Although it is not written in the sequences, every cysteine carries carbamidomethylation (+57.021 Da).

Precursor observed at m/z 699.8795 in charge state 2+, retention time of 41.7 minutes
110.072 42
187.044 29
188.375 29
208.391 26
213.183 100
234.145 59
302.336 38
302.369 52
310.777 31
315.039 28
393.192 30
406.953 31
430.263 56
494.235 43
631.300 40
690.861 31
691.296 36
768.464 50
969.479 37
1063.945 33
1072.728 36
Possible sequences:
- [Formyl]-NLHTHPVAAPVSK 35%
- another sequence or form 65%
Identified fragments:
Imm-H 110.072
y2+ 234.145
b3+ 393.192
y4+ 430.263
b4+ 494.235
b5+ 631.300
precursor-H2O++ 690.861
y8+ 768.464
b9+ 969.479

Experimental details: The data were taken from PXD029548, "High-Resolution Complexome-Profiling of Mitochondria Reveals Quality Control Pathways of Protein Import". Origin (species): Saccharomyces cerevisiae. Recorded for this sample: material: isolated mitochondria; extract: digitonin-solubilised protein complexes, blue native gel slice; fraction: gel slice 113. Protein digestion was performed with trypsin. The mass spectrometer was Orbitrap Exploris 480.